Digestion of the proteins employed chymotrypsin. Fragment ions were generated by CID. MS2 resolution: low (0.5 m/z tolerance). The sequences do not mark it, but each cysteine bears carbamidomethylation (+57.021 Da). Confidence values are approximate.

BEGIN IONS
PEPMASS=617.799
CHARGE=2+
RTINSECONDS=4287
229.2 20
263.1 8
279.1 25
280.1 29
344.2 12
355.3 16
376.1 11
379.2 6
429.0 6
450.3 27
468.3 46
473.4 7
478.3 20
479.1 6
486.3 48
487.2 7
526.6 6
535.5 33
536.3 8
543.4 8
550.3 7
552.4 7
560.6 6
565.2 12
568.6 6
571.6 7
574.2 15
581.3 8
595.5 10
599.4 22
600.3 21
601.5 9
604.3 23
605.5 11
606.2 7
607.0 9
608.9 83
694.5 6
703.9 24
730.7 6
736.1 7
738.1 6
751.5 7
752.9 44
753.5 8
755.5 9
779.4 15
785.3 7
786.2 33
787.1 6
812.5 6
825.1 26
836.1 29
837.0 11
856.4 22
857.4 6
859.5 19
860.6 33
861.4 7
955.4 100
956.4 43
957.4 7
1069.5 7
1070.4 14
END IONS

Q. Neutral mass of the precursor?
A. 1233.583 Da [(m/z − 1.00728) × 2].

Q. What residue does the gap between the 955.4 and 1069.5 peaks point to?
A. Gap of 114.1 observed, consistent with residue mass 114.0 for asparagine (N).

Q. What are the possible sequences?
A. [Acetyl]-M[Oxidation]DAPRQVVNF 0.99

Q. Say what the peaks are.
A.
263.1	y2-NH3
280.1	y2
376.1	b3
379.2	y3
478.3	y4
535.5	b9++
606.2	y5
608.9	parent-H2O++
856.4	b7
857.4	b7 isotope
859.5	y7
955.4	b8
956.4	b8 isotope
1069.5	b9

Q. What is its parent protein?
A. Phosphoserine aminotransferase (PSAT1, Q9Y617), residues 1 to 10.

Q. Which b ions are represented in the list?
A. b3, b7, b8 and b9.